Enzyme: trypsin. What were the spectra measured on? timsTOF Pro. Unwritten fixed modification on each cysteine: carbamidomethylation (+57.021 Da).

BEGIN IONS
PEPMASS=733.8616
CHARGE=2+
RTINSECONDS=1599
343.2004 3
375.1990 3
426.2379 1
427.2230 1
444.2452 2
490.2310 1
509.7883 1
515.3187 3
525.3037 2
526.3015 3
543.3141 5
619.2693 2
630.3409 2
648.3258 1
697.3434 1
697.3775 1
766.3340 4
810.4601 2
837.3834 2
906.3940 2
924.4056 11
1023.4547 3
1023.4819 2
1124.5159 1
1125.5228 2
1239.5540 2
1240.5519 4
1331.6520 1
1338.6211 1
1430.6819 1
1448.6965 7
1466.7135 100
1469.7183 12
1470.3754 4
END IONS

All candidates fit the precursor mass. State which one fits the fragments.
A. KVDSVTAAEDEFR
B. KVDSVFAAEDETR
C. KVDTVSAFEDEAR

(C)

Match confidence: firm
Assignments: {"y(3)": 375.1990, "y(4)": 490.2310, "y(5)": 619.2693, "y(6)": 766.3340, "y(7)": 837.3834, "y(8)": 924.4056, "y(9)": 1023.4819, "y(10)": 1124.5159, "y(11)": 1239.5540, "y(12)": 1338.6211, "b(3)": 343.2004, "b(4)": 444.2452, "b(5)": 543.3141, "b(6)": 630.3409, "y(8)-H2O": 906.3940, "b(4)-H2O": 426.2379, "b(4)-NH3": 427.2230, "b(5)-H2O": 525.3037, "a(5)": 515.3187, "parent": 1466.7135}